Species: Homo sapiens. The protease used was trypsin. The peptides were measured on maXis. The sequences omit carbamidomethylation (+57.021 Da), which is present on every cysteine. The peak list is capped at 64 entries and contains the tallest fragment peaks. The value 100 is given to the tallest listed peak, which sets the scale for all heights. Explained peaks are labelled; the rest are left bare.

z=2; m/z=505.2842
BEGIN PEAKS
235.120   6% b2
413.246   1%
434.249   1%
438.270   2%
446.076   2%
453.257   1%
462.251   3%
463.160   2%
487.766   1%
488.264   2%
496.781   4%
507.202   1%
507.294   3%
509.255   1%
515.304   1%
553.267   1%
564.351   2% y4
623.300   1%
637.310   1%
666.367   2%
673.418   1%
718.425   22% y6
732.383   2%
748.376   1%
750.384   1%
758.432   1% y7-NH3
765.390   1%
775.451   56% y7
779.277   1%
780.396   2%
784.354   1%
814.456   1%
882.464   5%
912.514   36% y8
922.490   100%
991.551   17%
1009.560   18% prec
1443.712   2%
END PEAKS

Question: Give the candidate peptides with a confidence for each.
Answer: PHGPGLIYR
How sure: 98%

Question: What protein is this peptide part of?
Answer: Alpha-2-HS-glycoprotein (AHSG, P02765), residues 20 to 28.

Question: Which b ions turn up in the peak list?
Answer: b2.

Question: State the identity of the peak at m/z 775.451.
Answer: The ion observed at m/z 775.451 is y7. It represents the last 7 residues (GPGLIYR), charge 1+.